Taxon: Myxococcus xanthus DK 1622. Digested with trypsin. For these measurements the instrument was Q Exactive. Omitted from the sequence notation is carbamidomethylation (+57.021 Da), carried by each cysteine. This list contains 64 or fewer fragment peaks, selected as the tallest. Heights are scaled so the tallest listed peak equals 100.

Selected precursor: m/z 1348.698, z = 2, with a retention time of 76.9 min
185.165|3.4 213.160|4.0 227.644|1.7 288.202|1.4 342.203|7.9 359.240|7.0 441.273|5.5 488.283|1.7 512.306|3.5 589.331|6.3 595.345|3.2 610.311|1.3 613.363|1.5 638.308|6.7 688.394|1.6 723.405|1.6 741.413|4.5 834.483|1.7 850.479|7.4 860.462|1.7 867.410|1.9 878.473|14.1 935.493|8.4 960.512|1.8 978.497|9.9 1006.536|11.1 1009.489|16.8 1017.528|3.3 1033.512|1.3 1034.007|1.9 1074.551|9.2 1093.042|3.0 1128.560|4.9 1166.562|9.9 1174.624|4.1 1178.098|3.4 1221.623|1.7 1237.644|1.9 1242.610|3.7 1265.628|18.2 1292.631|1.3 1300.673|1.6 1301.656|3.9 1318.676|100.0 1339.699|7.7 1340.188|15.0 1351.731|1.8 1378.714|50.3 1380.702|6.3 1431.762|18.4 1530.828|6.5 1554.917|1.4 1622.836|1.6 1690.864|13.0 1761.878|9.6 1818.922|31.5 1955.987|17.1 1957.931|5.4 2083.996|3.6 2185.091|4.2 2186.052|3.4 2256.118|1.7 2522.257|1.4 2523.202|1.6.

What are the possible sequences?
#1 LVEVATQHGACVIPFGGGTNVTEALR 0.99

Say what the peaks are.
- y13, 1318.68
- b13, 1378.71
- y18, 1818.92
- y14, 1431.76
- b12, 1265.63
- y19, 1955.99
- parent-NH3++, 1340.19
- b8, 878.47
- y16, 1690.86
- b10, 1006.54
- y19++, 978.50
- b11, 1166.56
- y17, 1761.88
- y11, 1074.55
- b9, 935.49
- b3, 342.20
- parent-H2O++, 1339.70
- a8, 850.48
- y3, 359.24
- y15, 1530.83
- y5, 589.33
- b4, 441.27
- y22++, 1128.56
- b7, 741.41
- y21, 2185.09
- b2, 213.16
- y13-NH3, 1301.66
- y24++, 1242.61
- b5, 512.31
- a2, 185.17
- y23++, 1178.10
- y10, 1017.53
- b6-H2O, 595.35
- y21++, 1093.04
- y20-NH3++, 1034.01
- y9, 960.51
- b8-H2O, 860.46
- y4, 488.28
- y12, 1221.62
- y22, 2256.12
- b15, 1622.84
- b7-H2O, 723.41
- y6, 688.39
- y13-H2O, 1300.67
- b6, 613.36
- y2, 288.20
- b25, 2522.26
- y20-H2O++, 1033.51